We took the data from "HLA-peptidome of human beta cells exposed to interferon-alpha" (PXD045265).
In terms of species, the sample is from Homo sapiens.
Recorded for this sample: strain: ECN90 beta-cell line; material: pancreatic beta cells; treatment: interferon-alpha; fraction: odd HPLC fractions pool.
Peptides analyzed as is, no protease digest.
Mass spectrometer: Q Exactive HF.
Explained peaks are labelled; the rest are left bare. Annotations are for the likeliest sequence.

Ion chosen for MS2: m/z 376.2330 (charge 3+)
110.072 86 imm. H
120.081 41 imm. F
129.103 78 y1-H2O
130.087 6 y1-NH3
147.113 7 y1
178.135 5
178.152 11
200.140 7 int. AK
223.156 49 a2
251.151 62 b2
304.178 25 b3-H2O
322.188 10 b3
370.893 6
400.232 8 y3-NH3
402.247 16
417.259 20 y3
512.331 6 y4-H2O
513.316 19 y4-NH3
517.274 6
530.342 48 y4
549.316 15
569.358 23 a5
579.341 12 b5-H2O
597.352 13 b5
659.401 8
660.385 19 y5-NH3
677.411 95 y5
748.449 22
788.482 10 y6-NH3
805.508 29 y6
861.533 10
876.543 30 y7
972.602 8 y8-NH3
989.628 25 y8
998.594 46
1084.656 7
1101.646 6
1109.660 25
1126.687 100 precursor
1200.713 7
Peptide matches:
  HLAKFLRNK | firm, 99%
Modifications: none
Theoretical neutral mass: 1125.6771 Da
Precursor error: +0.1 ppm
Matched intensity: 82%
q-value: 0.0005
Organism: Homo sapiens
Order not shown by the fragments: R7-N8